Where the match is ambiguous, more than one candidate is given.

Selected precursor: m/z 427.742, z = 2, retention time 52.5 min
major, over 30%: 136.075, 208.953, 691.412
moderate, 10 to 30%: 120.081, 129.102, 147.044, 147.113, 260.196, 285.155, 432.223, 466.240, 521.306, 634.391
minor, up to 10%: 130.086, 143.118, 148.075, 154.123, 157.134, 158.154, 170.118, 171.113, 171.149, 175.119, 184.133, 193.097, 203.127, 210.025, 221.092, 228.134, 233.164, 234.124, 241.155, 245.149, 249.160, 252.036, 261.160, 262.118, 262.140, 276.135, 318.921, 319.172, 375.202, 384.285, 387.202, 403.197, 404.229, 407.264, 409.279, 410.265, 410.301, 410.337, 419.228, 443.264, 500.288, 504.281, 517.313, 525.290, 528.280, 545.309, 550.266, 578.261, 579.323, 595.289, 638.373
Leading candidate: YGLNFIK (secure, 99%)
Mods: none; Monoisotopic mass: 853.4698 Da; Matched intensity: 66%; Cleavages seen: 6 of 6; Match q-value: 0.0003; Species: Candida albicans; Neutral mass: 853.469 Da; Stretches of unproven order: none
Matched peaks: imm(Y) (136.075), y(6) (691.412), y(5) (634.391), imm(F) (120.081), y(1)-H2O (129.102), internal-GLNF (432.223), y(4) (521.306), internal-GLN (285.155), y(1) (147.113), y(2) (260.196), b(2) (221.092), internal-LNF (375.202), y(1)-NH3 (130.086), y(3) (407.264), a(2) (193.097), internal-LN (228.134), internal-NF (262.118), internal-GL-CO (143.118), prec-NH3²⁺ (419.228), internal-NF-CO (234.124), b(5) (595.289), y(4)-NH3 (504.281), y(4)²⁺ (261.160), b(5)-NH3 (578.261), internal-GL (171.113)

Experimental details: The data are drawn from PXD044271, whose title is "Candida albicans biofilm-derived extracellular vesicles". Sample origin: Candida albicans. Conditions of this sample: strain: SC5314; material: biofilm-derived extracellular vesicles; medium: RPMI 1640 with HEPES; time: 48 h biofilm growth. The peptides come from proteins digested with trypsin. Run on Q Exactive HF.